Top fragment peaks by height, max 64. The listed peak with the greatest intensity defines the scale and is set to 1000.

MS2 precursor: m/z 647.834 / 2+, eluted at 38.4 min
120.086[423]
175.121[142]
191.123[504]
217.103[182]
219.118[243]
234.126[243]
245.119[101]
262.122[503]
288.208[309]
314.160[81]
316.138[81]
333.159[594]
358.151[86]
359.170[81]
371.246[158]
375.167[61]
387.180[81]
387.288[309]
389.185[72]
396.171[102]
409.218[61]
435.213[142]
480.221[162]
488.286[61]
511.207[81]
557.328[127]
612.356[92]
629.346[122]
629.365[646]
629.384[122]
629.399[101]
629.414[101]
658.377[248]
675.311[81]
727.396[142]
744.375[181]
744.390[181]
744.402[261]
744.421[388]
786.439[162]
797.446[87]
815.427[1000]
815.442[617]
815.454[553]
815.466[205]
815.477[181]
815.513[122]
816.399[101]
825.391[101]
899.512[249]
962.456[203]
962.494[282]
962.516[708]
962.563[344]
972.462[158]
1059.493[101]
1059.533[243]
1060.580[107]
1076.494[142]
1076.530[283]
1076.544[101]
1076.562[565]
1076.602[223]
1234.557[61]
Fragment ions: 175.121 y1+, 191.123 a2+, 219.118 b2+, 288.208 y2+, 316.138 b3-NH3+, 333.159 b3+, 387.288 y3+, 480.221 b4+, 612.356 y5-NH3+, 629.365 y5+, 727.396 y6-NH3+, 744.402 y6+, 797.446 y7-H2O+, 815.442 y7+, 962.516 y8+, 1059.533 y9-NH3+, 1076.544 y9+
Leading candidate: AFNFADNQVLR (very strong, 99%)
Modified residues: none; Share of listed intensity explained: 36%; Backbone bonds with an ion: 8 of 10; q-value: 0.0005; Residues the ladder does not order: A1-F2, N7-Q8
Probable second peptide in the scan: FTM[Oxidation]LQTWPVR/2 at m/z 647.84, with 371.246 y3+, 557.328 y4+, 658.377 y5+, 786.439 y6+, 899.512 y7+

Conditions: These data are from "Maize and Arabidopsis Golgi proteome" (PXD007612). Species listed for the study: Arabidopsis thaliana and Zea mays. Cleavage enzyme: trypsin. Which instrument? TripleTOF 5600.